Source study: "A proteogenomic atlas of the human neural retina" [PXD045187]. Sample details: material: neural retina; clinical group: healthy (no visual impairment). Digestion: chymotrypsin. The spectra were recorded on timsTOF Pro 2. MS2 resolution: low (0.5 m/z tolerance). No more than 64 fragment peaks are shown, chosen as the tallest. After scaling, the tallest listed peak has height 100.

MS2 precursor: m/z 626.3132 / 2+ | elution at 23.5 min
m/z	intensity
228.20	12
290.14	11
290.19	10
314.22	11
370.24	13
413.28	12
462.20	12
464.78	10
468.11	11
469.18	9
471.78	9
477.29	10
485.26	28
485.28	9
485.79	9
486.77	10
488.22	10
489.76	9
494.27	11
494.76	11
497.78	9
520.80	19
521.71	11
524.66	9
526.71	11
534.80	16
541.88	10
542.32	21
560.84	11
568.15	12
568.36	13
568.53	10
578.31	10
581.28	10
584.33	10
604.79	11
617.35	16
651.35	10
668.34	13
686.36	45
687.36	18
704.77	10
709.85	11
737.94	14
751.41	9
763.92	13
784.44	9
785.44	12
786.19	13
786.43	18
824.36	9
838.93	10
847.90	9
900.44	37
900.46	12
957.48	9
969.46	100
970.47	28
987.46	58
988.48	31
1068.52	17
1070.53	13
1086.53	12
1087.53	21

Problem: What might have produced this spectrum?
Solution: KVNAEGSVDSVF
ID confidence: 0.99

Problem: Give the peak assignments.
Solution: 228.20 = b2; 413.28 = b4; 542.32 = b5; 686.36 = b7; 785.44 = b8; 900.44 = b9; 987.46 = b10; 1086.53 = b11; 581.28 = b6-18; 668.34 = b7-18; 969.46 = b10-18; 1068.52 = b11-18; 314.22 = a3; 617.35 = p-18^2; 687.36 = b7 isotope; 988.48 = b10 isotope

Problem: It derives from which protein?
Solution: Adenylate kinase isoenzyme 1 (AK1, P00568), residues 172 to 183.